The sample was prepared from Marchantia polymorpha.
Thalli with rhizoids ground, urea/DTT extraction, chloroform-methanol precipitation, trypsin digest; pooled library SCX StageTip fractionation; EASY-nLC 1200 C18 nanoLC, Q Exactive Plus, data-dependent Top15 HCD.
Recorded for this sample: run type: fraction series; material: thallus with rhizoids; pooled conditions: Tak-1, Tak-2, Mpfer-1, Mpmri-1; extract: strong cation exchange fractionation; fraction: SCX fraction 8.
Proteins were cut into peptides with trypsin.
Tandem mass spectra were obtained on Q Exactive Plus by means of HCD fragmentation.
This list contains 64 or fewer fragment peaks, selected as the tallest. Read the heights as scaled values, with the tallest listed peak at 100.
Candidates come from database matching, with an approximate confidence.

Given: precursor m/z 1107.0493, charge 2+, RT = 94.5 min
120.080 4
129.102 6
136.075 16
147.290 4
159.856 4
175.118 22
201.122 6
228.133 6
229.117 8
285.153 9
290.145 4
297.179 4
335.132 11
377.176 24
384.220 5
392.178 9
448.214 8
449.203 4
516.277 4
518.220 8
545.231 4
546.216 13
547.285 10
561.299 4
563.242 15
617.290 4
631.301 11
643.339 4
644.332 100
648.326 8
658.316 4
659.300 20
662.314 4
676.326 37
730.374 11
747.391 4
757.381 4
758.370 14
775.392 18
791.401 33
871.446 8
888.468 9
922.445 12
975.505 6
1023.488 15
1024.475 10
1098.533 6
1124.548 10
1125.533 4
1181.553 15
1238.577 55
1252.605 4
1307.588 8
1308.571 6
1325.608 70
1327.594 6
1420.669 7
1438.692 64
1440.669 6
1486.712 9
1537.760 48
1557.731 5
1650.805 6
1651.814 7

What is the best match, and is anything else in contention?
* DLYGNIVLSGGTTMFPGISDR (99%)

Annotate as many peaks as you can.
y1 = 175.118; y2 = 290.145; y3 = 377.176; y5 = 547.285; y6 = 644.332; y7 = 791.401; y8 = 922.445; y9 = 1023.488; y11 = 1181.553; y12 = 1238.577; y13 = 1325.608; y14 = 1438.692; y15 = 1537.760; b2 = 229.117; b3 = 392.178; b4 = 449.203; b5 = 563.242; b6 = 676.326; b7 = 775.392; b8 = 888.468; b9 = 975.505; y13-H2O = 1307.588; y13-NH3 = 1308.571; y14-H2O = 1420.669; b5-H2O = 545.231; b5-NH3 = 546.216; b6-H2O = 658.316; b6-NH3 = 659.300; b7-H2O = 757.381; b7-NH3 = 758.370; b8-NH3 = 871.446; a2 = 201.122; precursor-NH3 2+ = 1098.533; int(NI) = 228.133; int(GNI) = 285.153; int(YGN) = 335.132; int(GNIV) = 384.220; int(LYGN) = 448.214; immonium F = 120.080; immonium Y = 136.075

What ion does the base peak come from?
Assignment for m/z 644.332: y6, i.e. the last 6 residues (PGISDR), charge 1+.